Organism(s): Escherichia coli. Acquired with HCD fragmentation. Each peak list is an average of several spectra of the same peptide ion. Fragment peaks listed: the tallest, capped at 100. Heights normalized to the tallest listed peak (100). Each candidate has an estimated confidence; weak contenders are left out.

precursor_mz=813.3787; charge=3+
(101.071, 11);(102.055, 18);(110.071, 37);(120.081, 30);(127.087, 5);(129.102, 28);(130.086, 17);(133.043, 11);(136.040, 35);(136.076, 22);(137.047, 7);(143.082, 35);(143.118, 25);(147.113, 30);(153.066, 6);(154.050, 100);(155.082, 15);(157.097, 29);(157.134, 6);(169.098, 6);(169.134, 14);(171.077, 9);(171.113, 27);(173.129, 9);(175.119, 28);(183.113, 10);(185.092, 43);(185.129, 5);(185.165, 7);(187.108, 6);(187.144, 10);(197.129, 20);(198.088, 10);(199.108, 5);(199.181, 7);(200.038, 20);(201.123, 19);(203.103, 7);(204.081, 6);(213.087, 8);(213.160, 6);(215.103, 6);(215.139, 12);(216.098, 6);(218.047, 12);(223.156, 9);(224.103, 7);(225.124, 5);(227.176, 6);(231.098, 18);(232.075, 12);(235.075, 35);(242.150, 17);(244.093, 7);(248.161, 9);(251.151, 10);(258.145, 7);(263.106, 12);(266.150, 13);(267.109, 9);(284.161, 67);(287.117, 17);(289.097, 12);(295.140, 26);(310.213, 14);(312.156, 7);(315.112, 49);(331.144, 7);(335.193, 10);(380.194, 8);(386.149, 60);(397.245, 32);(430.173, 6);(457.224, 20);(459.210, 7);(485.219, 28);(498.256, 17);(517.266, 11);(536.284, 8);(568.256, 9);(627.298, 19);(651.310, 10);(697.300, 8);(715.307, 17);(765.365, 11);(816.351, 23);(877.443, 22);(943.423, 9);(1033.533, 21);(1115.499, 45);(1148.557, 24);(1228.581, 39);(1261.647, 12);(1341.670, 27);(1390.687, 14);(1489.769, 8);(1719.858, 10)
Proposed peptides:
1. SM[+15.9949]PGC[+57.0215]AVTEVEIDGVLHEYSTK [firm]
PTMs: oxidation on M2 and carbamidomethylation on C5
Chemical formula: C103H164N26O38S2
Theoretical neutral mass: 2437.1141 Da
Protein's organism: Escherichia coli
Residues whose order the peaks leave open: S1-M2, P3-V7, T8-E9, G14-V15, L16-H17
Peak annotations: 102.055 is E immonium, 110.071 is H immonium, 129.102 is y1-H2O, 130.086 is y1-NH3, 133.043 is C(cam) immonium, 136.076 is Y immonium, 147.113 is y1, 171.077 is b2-CH4SO, 235.075 is b2, 248.161 is y2, 335.193 is y3, 498.256 is y4, 517.266 is y9++, 627.298 is y5, 877.443 is y7, 1033.533 is y9, 1148.557 is y10, 1261.647 is y11, 1390.687 is y12, 1489.769 is y13, 1719.858 is y15